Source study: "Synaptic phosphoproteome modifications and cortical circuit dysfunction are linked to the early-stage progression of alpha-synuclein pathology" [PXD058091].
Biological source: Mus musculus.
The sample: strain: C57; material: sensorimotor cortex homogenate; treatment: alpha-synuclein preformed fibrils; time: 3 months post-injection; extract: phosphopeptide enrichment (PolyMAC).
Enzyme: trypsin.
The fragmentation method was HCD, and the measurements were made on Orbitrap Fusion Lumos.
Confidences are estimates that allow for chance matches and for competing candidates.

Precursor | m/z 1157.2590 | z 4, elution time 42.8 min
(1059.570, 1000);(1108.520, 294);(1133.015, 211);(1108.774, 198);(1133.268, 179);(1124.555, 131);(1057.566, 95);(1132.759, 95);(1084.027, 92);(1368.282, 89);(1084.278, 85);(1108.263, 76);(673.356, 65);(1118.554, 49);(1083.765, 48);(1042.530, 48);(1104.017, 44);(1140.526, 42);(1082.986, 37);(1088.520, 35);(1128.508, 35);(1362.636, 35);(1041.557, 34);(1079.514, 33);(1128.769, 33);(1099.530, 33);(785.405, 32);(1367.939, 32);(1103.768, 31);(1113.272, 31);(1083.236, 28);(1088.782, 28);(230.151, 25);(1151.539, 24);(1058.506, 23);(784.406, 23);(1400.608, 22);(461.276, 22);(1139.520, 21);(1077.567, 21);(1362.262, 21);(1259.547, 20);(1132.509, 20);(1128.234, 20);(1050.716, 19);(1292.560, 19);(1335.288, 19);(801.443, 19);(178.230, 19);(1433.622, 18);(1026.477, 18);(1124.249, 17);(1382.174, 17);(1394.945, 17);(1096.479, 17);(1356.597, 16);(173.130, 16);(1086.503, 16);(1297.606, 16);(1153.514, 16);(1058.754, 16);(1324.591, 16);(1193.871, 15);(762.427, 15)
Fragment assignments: no assignments
Proposed peptide: not identified